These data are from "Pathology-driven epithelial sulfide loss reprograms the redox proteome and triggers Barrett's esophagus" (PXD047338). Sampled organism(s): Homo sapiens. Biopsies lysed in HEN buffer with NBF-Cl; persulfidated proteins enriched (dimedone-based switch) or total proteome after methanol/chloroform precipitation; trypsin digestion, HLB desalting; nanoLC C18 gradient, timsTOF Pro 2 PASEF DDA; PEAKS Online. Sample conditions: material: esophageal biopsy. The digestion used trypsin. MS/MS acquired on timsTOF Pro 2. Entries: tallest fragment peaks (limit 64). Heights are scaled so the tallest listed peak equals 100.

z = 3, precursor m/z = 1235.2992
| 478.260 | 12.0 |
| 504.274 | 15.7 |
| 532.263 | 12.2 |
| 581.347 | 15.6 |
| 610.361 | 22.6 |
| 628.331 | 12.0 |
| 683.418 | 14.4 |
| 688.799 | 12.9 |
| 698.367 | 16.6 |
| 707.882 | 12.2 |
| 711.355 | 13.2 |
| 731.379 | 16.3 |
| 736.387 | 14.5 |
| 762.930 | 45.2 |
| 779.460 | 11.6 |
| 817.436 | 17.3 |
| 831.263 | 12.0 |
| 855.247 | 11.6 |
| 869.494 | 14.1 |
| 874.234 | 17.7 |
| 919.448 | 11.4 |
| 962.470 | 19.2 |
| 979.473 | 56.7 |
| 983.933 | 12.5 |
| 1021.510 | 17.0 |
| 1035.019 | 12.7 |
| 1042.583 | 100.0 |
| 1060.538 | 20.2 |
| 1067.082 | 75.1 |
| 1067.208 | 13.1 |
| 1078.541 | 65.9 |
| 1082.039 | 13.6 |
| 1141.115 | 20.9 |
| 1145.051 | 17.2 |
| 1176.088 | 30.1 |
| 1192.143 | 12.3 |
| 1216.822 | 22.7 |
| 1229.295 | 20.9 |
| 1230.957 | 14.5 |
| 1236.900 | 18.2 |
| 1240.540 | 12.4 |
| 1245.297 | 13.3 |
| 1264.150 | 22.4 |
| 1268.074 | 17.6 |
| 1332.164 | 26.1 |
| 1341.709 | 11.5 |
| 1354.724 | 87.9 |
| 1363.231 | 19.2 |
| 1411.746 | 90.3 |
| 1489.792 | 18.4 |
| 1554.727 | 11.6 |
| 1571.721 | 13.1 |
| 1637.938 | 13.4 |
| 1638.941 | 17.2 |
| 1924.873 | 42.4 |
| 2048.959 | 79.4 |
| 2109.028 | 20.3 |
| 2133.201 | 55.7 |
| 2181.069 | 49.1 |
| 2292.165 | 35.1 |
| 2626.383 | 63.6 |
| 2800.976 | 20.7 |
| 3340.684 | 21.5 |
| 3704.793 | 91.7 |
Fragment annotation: 504.274 y4+ | 628.331 b6+ | 711.355 b7-H2O+ | 762.930 y14++ | 979.473 b9+ | 1042.583 y9+ | 1060.538 b10-H2O+ | 1067.082 y20++ | 1078.541 b10+ | 1229.295 precursor-H2O+++ | 1354.724 y12+ | 1363.231 y26++ | 1411.746 y13+ | 1554.727 b15-NH3+ | 1571.721 b15+ | 1637.938 y15+ | 1638.941 y15+ isotope | 2048.959 b20-H2O+ | 2133.201 y20+ | 2626.383 y25+
Matches:
#1 NVIATETSYVTGSTM(+15.99)PPTTVILGPSQPQSLIVTER (highly likely)
Chemical formula: C161H267N41O56S
Error: -7.2 ppm
Intensity explained: 50%
Bonds covered: 10 of 34
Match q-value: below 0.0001
Species: Homo sapiens
Neutral mass: 3702.876 Da
Order not fixed by the main ion series: N1-E6, T7-Y9, T11-M15, P16-V20, P24-Q26, P27-I31, V32-R35